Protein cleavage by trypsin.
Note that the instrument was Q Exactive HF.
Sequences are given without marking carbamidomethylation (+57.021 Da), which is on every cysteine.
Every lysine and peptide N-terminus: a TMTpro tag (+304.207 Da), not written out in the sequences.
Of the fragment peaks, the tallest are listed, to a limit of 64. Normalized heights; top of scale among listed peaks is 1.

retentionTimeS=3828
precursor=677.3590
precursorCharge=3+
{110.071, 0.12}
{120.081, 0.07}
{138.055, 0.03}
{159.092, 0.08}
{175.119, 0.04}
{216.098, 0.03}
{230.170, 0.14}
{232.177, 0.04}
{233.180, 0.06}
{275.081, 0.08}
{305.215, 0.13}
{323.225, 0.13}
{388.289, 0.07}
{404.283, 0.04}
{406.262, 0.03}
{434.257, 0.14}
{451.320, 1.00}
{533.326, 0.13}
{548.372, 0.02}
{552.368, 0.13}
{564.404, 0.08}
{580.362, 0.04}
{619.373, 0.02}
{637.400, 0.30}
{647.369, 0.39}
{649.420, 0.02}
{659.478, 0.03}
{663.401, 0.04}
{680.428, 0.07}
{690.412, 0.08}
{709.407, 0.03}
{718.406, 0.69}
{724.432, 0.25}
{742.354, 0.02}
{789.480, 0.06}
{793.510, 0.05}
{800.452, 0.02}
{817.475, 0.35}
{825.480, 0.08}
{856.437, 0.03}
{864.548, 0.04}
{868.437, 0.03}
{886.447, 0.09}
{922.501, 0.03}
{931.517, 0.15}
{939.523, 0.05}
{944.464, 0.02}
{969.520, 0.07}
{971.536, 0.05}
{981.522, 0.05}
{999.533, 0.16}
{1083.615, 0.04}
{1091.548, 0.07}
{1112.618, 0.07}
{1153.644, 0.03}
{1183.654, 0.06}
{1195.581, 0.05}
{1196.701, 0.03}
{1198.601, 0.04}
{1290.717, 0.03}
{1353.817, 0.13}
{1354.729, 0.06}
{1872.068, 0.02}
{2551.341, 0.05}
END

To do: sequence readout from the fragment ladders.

The 3+ precursor ion, m/z 677.3590, has neutral mass 2029.055 Da.

Take water plus a proton (19.018) as the start and read the y series from the C-terminus:
y1 451.320: +432.302 = K(+304.21)
y2 637.400: +186.080 = W
y3 724.432: +87.032 = S
y4 825.480: +101.048 = T
y5 939.523: +114.043 = N
Subtracting the last y ion from MH+: 1090.54 = unidentified residues

With a proton (1.007) as the starting point, the b ladder from the N-terminus reads:
b1 434.257: +433.250 = E with the terminal +304.21
b2 533.326: +99.069 = V
b3 647.369: +114.043 = N
b4 718.406: +71.037 = A
b5 817.475: +99.069 = V
b6 931.517: +114.042 = N
b7 1091.548: +160.031 = C(+57.02)

It matches EVNAVNCNTSWK, which is 2029.055 Da by calculation.

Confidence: firm, 99%
Identified fragments:
y1 451.32
y2 637.40
y3 724.43
y4 825.48
y5 939.52
b1 434.26
b2 533.33
b3 647.37
b4 718.41
b5 817.48
b6 931.52
b7 1091.55
y5-NH3 922.50
y7-H2O 1195.58
b5-NH3 800.45
a1 406.26
a3 619.37
a4 690.41
a5 789.48
internal NT 216.10
internal NC 275.08
Imm-W 159.09
cleaved tag 305.22